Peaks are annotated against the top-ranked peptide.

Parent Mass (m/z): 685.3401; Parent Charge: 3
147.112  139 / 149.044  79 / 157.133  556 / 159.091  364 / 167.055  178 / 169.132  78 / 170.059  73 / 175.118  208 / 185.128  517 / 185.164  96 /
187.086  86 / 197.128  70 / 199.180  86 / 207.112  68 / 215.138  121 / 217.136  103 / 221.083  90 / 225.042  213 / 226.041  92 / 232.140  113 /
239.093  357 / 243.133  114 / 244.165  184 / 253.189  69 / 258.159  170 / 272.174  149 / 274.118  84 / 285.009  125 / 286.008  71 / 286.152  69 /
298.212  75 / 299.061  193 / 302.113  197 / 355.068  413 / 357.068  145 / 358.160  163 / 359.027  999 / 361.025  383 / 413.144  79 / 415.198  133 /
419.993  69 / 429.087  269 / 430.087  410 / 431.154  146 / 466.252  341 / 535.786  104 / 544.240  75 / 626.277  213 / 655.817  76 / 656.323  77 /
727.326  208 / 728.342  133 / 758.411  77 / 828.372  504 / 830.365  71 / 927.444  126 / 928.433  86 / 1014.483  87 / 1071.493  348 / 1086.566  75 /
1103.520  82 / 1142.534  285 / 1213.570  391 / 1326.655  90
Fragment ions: 175.118 is y1 +R | 232.140 is y2 +G | 466.252 is y4 +PH | 626.277 is y5 +C[+57.0215] | 727.326 is y6 +T | 828.372 is y7 +T | 927.444 is y8 +V | 1014.483 is y9 +S | 1071.493 is y10 +G | 1142.534 is y11 +A | 1213.570 is y12 +A | 1326.655 is y13 +I | 185.128 is b2 +AL | 298.212 is b3 +I | 157.133 is a2 | 358.160 is int(IED) | 413.144 is int(EDW-H2O) | 415.198 is int(DWI) | 431.154 is int(EDW) | 544.240 is int(IEDW) | 159.091 is W immonium
Interpretation: ALIEDWIAAGSVTTC[+57.0215]PHGR
Probability correct: 99%
Alternatives: none in contention
Modifications: carbamidomethylation on C15
Formula: C89H140N26O28S
Calculated monoisotopic mass: 2053.0051 Da
Precursor mass error: -3.2 ppm
Share of listed intensity explained: 42%
Bond coverage: 14 of 18
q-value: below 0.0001
Protein match: DNA mismatch repair protein MutL (mutL, A0A0K2GGW3)
Species: Nitrospira moscoviensis
Precursor neutral mass: 2052.998 Da
Order not shown by the fragments: A1-L2, E4-W6, P16-H17

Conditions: Organism(s): Nitrospira moscoviensis. Experimental condition: run type: fraction series; strain: M-1; genome: NZ_CP011801.1; material: cells; medium: NOB mineral salts medium with nitrite; setting: membrane bioreactor, steady state; extract: soluble protein fraction, high pH reversed-phase fractionated; fraction: high pH fraction 6. For digestion, trypsin was used. Which instrument? Q Exactive.